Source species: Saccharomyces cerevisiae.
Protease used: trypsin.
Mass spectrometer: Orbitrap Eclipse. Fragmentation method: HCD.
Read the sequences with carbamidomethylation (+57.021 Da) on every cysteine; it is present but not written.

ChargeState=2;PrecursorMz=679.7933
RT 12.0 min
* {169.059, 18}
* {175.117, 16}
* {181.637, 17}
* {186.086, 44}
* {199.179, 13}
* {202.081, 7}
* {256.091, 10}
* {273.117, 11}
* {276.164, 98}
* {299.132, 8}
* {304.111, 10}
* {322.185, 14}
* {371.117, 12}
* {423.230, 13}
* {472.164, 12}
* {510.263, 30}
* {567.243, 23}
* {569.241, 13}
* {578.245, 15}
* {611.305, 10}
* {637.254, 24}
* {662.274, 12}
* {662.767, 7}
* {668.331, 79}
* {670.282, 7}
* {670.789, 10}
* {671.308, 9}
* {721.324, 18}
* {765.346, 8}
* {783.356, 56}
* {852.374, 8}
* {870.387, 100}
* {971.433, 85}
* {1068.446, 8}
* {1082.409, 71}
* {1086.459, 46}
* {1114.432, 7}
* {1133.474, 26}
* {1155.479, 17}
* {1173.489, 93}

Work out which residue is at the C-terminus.
Arginine [R].

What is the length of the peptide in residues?
It contains 13 residues.

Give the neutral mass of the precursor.
(m/z − 1.00728) × 2 = 1357.572 Da.

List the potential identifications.
ANSDTSDGTSTFR (99%)

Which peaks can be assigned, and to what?
169.059 [b2-NH3] | 175.117 [y1] | 186.086 [b2] | 202.081 [internal NS] | 256.091 [b3-NH3] | 273.117 [b3] | 304.111 [internal SDT] | 322.185 [y2] | 371.117 [b4-NH3] | 423.230 [y3] | 472.164 [b5-NH3] | 510.263 [y4] | 578.245 [y11-H2O++] | 611.305 [y5] | 668.331 [y6] | 670.789 [parent-H2O++] | 765.346 [y7-H2O] | 783.356 [y7] | 852.374 [y8-H2O] | 870.387 [y8] | 971.433 [y9] | 1068.446 [y10-H2O] | 1086.459 [y10] | 1155.479 [y11-H2O] | 1173.489 [y11]
Likely also present: SRDYDAMGADTR, charge 2, m/z 679.29; its peaks: 276.164 [y2] | 637.254 [b5] | 721.324 [y7] | 1082.409 [b10] | 1114.432 [y10]